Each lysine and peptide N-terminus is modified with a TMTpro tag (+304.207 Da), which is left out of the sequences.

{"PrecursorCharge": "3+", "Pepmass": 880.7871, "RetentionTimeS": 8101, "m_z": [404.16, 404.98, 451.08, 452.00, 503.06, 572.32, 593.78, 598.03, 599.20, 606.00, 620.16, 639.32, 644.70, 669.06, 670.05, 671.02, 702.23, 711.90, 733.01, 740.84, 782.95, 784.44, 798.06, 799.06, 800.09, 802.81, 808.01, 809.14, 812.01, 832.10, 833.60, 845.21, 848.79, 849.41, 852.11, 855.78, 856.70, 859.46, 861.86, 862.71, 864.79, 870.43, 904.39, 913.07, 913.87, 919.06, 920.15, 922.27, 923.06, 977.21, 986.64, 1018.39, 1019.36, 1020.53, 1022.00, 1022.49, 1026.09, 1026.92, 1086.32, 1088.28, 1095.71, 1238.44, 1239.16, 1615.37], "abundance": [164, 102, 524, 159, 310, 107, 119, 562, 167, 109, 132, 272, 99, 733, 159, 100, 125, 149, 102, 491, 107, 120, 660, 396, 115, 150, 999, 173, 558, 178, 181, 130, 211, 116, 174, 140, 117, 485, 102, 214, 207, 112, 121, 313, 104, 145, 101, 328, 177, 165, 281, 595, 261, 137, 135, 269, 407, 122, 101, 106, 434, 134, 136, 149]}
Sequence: VVSNQSVGYDNFDIEAM[+15.9949]K - very strong
Mods: oxidation on M17
Mass error: -0.1 ppm
Intensity explained: 59%
Bond coverage: 12 of 17
Neutral mass: 2639.339 Da
Order not shown by the fragments: S3-Q5, D10-F12, D13-I14
Marked peaks: 404.16 [b(1)] | 451.08 [y(1)] | 452.00 [y(1) isotope] | 503.06 [b(2)] | 598.03 [y(2)] | 599.20 [y(2) isotope] | 669.06 [y(3)] | 670.05 [y(3) isotope] | 782.95 [y(10)++] | 798.06 [y(4)] | 799.06 [y(4) isotope] | 802.81 [y(11)-H2O++] | 808.01 [b(12)++] | 812.01 [y(11)++] | 832.10 [b(5)] | 919.06 [b(6)] | 920.15 [b(6) isotope] | 922.27 [b(14)++] | 977.21 [b(15)-H2O++] | 986.64 [b(15)++] | 1018.39 [b(7)] | 1019.36 [b(7) isotope] | 1022.00 [b(16)++] | 1026.09 [y(6) or y(15)++] | 1086.32 [b(17)-H2O++] | 1095.71 [b(17)++] | 1238.44 [b(9)]

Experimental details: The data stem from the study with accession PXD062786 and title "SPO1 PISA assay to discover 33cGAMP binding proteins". Derived from Bacillus phage SPO1. Sample details: material: phage-infected cell lysate; extract: soluble protein after heat treatment (PISA); multiplexed conditions: buffer control, 3′3′-cGAMP 200 µM, 3′3′-cGG 200 µM; heat gradient 48–58 °C. The sample was digested using trypsin. How were the spectra acquired? On Orbitrap Eclipse, using CID. Fragments were measured at unit resolution, so match them within 0.5 m/z.